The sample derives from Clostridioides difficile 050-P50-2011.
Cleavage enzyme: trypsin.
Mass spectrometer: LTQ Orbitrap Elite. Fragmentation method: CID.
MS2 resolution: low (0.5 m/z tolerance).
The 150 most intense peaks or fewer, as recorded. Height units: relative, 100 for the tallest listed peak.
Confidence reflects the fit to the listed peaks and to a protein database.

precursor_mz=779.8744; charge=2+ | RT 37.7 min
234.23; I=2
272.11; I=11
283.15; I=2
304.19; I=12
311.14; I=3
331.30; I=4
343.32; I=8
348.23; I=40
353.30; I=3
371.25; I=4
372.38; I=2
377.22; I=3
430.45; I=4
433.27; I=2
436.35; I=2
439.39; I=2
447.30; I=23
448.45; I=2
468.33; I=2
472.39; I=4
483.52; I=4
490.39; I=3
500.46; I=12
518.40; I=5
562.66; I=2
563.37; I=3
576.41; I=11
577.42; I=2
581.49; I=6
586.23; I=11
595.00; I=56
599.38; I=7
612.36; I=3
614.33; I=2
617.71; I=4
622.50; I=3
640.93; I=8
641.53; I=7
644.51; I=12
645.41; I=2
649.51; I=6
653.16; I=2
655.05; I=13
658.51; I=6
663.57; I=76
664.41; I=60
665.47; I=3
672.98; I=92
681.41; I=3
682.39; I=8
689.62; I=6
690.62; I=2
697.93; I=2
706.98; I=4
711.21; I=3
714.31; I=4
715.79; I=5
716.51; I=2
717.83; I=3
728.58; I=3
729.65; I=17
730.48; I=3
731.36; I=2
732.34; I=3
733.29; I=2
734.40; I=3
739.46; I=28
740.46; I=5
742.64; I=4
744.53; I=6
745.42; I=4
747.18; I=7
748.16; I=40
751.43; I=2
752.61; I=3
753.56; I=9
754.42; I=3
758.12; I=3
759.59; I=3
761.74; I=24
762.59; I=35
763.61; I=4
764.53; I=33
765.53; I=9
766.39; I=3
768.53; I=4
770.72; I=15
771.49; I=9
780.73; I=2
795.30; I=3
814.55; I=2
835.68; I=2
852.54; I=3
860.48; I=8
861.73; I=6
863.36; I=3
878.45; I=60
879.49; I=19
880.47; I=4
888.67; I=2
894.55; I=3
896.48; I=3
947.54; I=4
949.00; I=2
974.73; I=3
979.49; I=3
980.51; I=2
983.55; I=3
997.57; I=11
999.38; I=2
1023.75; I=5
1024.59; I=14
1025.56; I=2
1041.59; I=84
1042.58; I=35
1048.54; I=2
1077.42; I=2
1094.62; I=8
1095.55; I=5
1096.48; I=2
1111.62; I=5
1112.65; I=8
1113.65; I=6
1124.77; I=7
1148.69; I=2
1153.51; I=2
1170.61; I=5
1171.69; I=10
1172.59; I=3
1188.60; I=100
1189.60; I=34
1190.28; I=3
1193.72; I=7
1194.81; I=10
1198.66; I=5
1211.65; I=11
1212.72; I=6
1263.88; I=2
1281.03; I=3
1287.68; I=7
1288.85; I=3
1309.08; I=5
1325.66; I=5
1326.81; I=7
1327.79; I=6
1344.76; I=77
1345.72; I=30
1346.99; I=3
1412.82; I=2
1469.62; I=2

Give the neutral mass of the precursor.
1557.734 Da, from (m/z − 1.00728) × 2.

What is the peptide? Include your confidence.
{"TIGVM[Oxidation]YNTSEVNSK": "99%"}

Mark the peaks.
y2 at 234.23; b3 at 272.11; a4 at 343.32; y3 at 348.23; b4-H2O at 353.30; b4 at 371.25; y4 at 447.30; y4 M+1 at 448.45; a5 at 490.39; b5-H2O at 500.46; b5 at 518.40; y5 at 576.41; y5 M+1 at 577.42; y10 2+ at 595.00; y11 2+ at 644.51; y6 at 663.57; y12 2+ at 672.98; b6 at 681.41; y13 2+ at 729.65; y7 at 764.53; y7 M+1 at 765.53; precursor-H2O 2+ at 770.72; y8-H2O at 860.48; y8 at 878.45; b8 at 896.48; b9 at 983.55; y9-NH3 at 1024.59; y9-NH3 M+1 at 1025.56; y9 at 1041.59; y9 M+1 at 1042.58; b10-H2O at 1094.62; b10 at 1112.65; b10 M+1 at 1113.65; y10-H2O at 1170.61; y10 at 1188.60; y10 M+1 at 1189.60; b11-H2O at 1193.72; b11 at 1211.65; b11 M+1 at 1212.72; y11 at 1287.68; y11 M+1 at 1288.85; b12 at 1325.66; y12 at 1344.76; y12 M+1 at 1345.72

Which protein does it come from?
ABC transporter sugar-family extracellular solute-binding protein (SAMEA1402366_02698, A0AB74R5S6), residues 178 to 191 (shared; other genes: 4).

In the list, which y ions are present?
y2, y3, y4, y5, y6, y7, y8, y9, y10, y11, y12 and y13.